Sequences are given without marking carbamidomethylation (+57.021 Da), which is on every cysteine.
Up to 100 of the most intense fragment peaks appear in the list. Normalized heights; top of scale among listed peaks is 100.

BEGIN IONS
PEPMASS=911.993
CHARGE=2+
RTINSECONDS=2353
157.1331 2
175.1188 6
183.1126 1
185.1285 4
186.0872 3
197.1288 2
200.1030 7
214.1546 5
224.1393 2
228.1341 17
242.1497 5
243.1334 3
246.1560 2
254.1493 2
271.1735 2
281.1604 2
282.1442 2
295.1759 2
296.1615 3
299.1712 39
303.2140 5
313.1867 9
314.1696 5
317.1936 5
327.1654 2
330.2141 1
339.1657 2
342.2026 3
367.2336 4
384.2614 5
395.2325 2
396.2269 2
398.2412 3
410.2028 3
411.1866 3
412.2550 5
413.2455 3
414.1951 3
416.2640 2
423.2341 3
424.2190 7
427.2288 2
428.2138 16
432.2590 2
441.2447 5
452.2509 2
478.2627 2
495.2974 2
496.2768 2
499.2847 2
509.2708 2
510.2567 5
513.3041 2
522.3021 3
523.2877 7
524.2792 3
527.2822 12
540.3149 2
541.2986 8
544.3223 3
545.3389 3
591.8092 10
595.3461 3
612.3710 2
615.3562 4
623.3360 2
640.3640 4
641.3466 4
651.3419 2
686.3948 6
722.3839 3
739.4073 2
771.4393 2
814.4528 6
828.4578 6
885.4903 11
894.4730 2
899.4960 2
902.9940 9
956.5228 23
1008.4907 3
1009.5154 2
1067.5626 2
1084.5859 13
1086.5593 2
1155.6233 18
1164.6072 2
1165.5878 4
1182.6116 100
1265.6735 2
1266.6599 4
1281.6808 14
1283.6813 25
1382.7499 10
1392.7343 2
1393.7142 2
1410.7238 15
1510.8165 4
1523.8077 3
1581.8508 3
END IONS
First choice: QLAQVQAQAAQAAQVAAR
Match probability: 0.90
Modifications: none; Molecular formula: C76H131N27O25; Calculated mass: 1821.9809 Da; Share of listed intensity explained: 37%; Neutral mass: 1821.971 Da; Residues whose order the peaks leave open: Q1-L2
Assigned peaks: y1 = 175.12, a2 = 214.15, b2-18 = 224.14, b2 = 242.15, y2 = 246.16, b3-18 = 295.18, b3-17 = 296.16, b3 = 313.19, y3 = 317.19, internal LAQV = 412.26, y4 = 416.26, b4-18 = 423.23, b4-17 = 424.22, internal AQVQ = 427.23, b4 = 441.24, b5-18 = 522.30, b5-17 = 523.29, b5 = 540.31, y5 = 544.32, y6 = 615.36, b6-17 = 651.34, y7 = 686.39, b7-17 = 722.38, b7 = 739.41, y8 = 814.45, y9 = 885.49, p-18^2+ = 902.99, y10 = 956.52, y11-17 = 1067.56, y11 = 1084.59, y12 = 1155.62, y13-17 = 1266.66, y13 = 1283.68, y14 = 1382.75, y15 = 1510.82, y16 = 1581.85
Likely co-fragmented peptide: GGAIVLTSSSAGLKGTGSPDAGPQAYTAAK, 3+, precursor 911.81. Ions: b3 = 186.09, b4 = 299.17, b5 = 398.24, b7 = 612.37

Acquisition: Species sampled: Frankia alni ACN14a. Experimental condition: strain: ACN14a. The protein sample was treated with trypsin for digestion. Analysis was carried out on Q Exactive.